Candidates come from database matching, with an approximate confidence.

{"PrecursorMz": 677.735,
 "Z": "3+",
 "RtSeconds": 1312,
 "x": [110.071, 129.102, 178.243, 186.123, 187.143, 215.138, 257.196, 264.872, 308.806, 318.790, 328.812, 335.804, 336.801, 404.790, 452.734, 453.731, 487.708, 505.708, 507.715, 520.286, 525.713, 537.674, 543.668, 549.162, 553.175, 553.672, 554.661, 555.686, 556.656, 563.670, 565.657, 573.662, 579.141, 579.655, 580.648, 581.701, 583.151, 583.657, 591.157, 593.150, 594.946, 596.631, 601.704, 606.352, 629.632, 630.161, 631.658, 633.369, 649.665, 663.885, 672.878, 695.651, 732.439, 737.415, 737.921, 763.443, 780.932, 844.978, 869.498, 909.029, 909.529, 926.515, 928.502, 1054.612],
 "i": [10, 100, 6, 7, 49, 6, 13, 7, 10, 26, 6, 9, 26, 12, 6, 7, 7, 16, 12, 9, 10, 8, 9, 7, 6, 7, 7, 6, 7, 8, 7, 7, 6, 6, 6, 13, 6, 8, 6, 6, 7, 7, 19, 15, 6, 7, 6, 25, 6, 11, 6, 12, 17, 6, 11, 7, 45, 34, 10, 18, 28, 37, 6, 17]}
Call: TIKKSFSGKKGHVLFRPT (almost certain)
PTMs: none; Formula: C94H155N27O23; Intensity explained: 41%; Bonds covered: 11 of 17; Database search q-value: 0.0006; Protein's organism: Homo sapiens
Fragment ions:
a2: 187.143
y14 2+: 780.932
y8: 926.515
y15 2+: 844.978
y16 2+ isotope: 909.529
y5: 633.369
y16 2+: 909.029
y6: 732.439
y9: 1054.612
y16 3+: 606.352
y12 2+: 663.885
y13 2+ isotope: 737.921
y7: 869.498
immonium H: 110.071
y4: 520.286
y13 2+: 737.415
b2: 215.138

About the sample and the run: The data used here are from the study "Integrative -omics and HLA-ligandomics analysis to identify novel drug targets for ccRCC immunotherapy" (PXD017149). The biological material was derived from Homo sapiens. HLA ligandomics of clear cell renal cell carcinoma tumors, paired non-tumor kidney tissue and benign tissues was used to find tumor-exclusive HLA-presented peptides. These were intersected with ccRCC-enriched pathway genes from transcriptomics to propose immunotherapy targets. The peptides were not produced by a protease digestion step. Fragmentation was carried out by HCD, with LTQ Orbitrap as the instrument.